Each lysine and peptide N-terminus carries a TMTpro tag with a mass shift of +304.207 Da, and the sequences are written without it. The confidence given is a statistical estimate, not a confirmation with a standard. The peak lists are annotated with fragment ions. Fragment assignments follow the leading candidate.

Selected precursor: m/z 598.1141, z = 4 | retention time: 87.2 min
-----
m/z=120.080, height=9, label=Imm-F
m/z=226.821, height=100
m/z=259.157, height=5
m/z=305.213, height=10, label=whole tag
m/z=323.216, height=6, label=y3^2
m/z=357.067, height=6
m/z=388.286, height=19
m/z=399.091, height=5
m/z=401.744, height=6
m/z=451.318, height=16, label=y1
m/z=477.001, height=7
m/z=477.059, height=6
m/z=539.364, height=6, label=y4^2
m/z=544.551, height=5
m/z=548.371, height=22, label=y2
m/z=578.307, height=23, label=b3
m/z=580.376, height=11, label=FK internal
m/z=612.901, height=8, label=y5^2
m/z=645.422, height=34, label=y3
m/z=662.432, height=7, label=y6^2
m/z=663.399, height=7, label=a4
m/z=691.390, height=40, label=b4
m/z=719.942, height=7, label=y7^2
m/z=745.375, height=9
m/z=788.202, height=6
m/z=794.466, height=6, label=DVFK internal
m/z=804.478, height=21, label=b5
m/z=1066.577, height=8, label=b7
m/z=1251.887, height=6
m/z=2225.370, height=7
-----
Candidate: TDGILFDVFKPPK (almost certain, 99%)
Elemental formula: C95[13C]21H184N18[15N]6O28
Monoisotopic mass: 2388.4239 Da
Error: +1.4 ppm
Intensity explained: 56%
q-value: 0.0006
From protein: protein-secreting ATPase (Bd1596, Q6MMN0)
Residues: 213-225
Neutral mass: 2388.427 Da

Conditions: The sample is from Bdellovibrio bacteriovorus HD100. The sample: strain: HD100 and K-12 MG1655; material: cell pellet; genotype: wild type; medium: Ca/HEPES buffer. Cleaved with trypsin. Recorded on Orbitrap Fusion Lumos.